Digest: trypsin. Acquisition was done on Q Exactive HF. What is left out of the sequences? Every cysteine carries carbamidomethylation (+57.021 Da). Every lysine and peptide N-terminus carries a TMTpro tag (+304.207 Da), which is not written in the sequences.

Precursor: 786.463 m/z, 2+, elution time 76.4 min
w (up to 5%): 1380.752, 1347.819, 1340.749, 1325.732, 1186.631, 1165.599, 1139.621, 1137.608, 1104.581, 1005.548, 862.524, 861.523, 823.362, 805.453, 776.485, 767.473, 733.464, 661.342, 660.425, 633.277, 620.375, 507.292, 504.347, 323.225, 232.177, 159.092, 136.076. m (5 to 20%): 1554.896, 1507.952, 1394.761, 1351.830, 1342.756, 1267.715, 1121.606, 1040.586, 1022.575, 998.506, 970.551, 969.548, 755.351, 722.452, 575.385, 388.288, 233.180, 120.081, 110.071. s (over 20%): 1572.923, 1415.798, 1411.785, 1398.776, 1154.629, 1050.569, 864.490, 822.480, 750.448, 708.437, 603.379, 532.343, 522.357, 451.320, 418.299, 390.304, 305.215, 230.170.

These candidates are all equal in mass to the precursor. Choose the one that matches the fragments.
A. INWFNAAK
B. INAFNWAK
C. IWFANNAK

Select B (INAFNWAK). How many b and y ions does each candidate match? 8 for A, 14 for B and 8 for C.

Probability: 99%
Ion assignments:
- b5, 864.490
- y1, 451.320
- b1, 418.299
- b3, 603.379
- y2, 522.357
- b2, 532.343
- y4, 822.480
- b6, 1050.569
- tag ion, 305.215
- y3, 708.437
- b4, 750.448
- a1, 390.304
- y7, 1154.629
- b7, 1121.606
- a6, 1022.575
- y6, 1040.586
- a4, 722.452
- a3, 575.385
- y5 isotope, 970.551
- y5, 969.548
- immonium F, 120.081
- y7-NH3, 1137.608
- b7-NH3, 1104.581
- y4-NH3, 805.453
- a2, 504.347
- immonium W, 159.092